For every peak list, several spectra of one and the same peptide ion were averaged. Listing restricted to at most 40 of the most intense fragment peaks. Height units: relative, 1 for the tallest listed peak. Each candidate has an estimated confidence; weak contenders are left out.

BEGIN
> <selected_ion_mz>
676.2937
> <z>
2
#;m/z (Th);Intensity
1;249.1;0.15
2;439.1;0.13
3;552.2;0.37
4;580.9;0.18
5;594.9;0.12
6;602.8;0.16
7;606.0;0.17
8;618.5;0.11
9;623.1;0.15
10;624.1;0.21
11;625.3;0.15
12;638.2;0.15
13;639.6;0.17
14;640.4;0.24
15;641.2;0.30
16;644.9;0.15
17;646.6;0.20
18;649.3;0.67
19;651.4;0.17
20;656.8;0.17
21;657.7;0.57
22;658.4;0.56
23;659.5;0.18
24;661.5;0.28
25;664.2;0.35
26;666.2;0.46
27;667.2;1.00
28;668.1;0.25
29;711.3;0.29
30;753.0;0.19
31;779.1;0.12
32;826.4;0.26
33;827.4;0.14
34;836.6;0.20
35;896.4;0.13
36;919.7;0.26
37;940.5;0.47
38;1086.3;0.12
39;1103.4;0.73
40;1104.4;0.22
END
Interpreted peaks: b2 (249.1) | y3 (439.1) | y9 2+ (552.2) | y10 2+ (602.8) | b5-H2O (623.1) | y5 or b5-NH3 (624.1) | b5 (641.2) | prec-H2O 2+ (667.2) | y6 (711.3) | y7 (826.4) | y7 iso1 (827.4) | b8-NH3 (896.4) | y8 (940.5) | y9-NH3 (1086.3) | y9 (1103.4) | y9 iso1 (1104.4)
Sequence: FTYNDSNAYEK
How sure: 99%
Mods: none; Elemental formula: C60H82N14O22; Bonds covered: 6 of 10; Protein: Uncharacterized ATP-dependent helicase C29A10.10c (SPBC29A10.10c, O94387); Protein positions: 1090-1100; Species: Schizosaccharomyces pombe; Order not fixed by the main ion series: S6-A8, Y9-K11

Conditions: Sampled organism(s): Schizosaccharomyces pombe. Spectra were acquired by CID fragmentation. Fragment tolerance: 0.5 m/z.